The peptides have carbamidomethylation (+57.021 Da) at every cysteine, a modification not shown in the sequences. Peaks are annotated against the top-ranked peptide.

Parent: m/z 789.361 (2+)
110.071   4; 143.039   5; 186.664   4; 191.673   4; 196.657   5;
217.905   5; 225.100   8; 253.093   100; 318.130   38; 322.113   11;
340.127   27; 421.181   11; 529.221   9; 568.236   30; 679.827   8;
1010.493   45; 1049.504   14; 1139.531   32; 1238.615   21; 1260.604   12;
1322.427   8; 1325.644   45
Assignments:
- 318.130: y3
- 529.221: y5
- 1010.493: y9
- 1139.531: y10
- 1238.615: y11
- 1325.644: y12
- 253.093: b2
- 340.127: b3
- 568.236: b5
- 1049.504: b9
- 1260.604: b11
- 322.113: b3-H2O
- 421.181: b4-H2O
- 225.100: a2
- 110.071: H immonium
Potential peptides: {"DHSVEPLRDPNPSD": "good, 90%"}
Formula: C65H100N20O26
Calculated mass: 1576.7118 Da
Protein match: Male-specific lethal 1 homolog (MSL1, Q68DK7)
Protein positions: 480-493
Organism: Homo sapiens
Neutral mass: 1576.707 Da
Order taken from the database: D1-H2, P6-D9, P10-N11, P12-D14

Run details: Sample organism: Homo sapiens. Fragmentation used: HCD.